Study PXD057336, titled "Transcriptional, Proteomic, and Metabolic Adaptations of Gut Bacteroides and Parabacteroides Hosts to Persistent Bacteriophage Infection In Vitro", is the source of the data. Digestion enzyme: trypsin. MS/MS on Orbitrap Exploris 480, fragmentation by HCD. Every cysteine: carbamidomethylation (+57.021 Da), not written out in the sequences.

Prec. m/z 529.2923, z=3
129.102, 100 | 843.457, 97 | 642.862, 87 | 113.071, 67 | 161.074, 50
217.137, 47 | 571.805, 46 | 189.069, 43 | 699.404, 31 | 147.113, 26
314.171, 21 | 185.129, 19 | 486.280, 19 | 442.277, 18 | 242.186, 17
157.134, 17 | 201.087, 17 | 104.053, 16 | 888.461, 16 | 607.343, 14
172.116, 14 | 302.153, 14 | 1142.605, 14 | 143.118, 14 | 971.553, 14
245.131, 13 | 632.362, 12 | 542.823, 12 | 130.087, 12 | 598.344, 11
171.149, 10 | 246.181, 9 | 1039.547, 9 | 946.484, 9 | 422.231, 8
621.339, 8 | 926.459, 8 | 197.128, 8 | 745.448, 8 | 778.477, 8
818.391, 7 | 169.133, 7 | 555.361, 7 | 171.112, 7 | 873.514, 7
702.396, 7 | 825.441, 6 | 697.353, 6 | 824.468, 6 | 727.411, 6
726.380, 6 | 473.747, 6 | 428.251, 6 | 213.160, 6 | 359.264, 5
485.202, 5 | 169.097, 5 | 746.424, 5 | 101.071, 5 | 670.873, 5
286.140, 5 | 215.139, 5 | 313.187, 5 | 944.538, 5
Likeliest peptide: GMIAEIKPNGTDIVK, probability 99%
Mods: none
Elemental formula: C69H120N18O22S
Bonds covered: 10 of 14
Stretches of unproven order: G1-M2, P8-N9, G10-D12
What each peak is:
ion	m/z
Imm-M	104.053
y1-18	129.102
y1-17	130.087
y1	147.113
IA-28 internal	157.134
a2	161.074
IA internal	185.129
b2	189.069
AE internal	201.087
IV internal	213.160
MI-28 internal	217.137
IK internal	242.186
MI internal	245.131
y2	246.181
b3	302.153
IAE internal	314.171
y3	359.264
y8^2	422.231
PNGTD internal	485.202
y9^2	486.280
y10^2	542.823
y11-18^2	598.344
y11^2	607.343
y6	632.362
y12^2	642.862
y13^2	699.404
b7-17	726.380
y8-18	825.441
y8	843.457
y9	971.553
Probably co-isolated: AVDAM(+15.99)IPIGR, charge 2, m/z 529.79; its peaks: b2 171.112, b3 286.140, y4 442.277, y5 555.361, y6 702.396, y8 888.461